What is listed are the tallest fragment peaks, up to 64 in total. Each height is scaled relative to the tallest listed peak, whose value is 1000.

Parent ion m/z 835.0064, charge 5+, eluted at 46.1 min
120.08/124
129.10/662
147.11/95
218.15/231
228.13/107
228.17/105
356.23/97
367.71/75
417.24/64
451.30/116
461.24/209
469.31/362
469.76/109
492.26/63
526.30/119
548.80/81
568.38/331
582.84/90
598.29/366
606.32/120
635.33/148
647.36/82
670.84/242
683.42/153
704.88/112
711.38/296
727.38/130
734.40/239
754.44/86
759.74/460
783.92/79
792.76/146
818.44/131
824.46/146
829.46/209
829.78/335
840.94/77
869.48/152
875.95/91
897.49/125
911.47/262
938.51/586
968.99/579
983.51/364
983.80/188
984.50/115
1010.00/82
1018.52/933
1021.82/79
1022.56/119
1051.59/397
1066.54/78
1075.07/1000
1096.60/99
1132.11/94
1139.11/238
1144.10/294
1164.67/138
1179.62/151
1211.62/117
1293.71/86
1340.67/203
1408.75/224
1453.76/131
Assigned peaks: 147.11 is y1 +K, 1021.82 is y28(3+), 635.33 is b6, 734.40 is b7 +V, 367.71 is b7(2+), 417.24 is b8(2+) +V, 129.10 is y1-18, 120.08 is F immonium
First choice: HGVPPFVVFQDPSIDDMALKYPTSMEDMLNIHGVGEGK
P(correct): 60%
Observed mass: 4169.996 Da
Probably mixed in: GAVKLVDADNIDELINLLHNEAK, 3+, precursor 835.45. Ions: 218.15 is y2, 228.13 is b3, 461.24 is y4, 469.31 is b5, 568.38 is b6, 598.29 is y5, 683.42 is b7, 711.38 is y6, 869.48 is b9, 938.51 is y8, 1051.59 is y9, 1164.67 is y10, 1340.67 is b13, 1408.75 is y12, 1453.76 is b14

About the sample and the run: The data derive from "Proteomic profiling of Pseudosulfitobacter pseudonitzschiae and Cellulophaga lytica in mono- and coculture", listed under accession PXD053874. Species listed for the study: Cellulophaga lytica and Pseudosulfitobacter pseudonitzschiae. Sample conditions: material: cells from agar colonies; medium: RMAR agar (1.2% agar). Cleavage enzyme: trypsin. Fragment spectra were generated by HCD and measured on Orbitrap Exploris 480.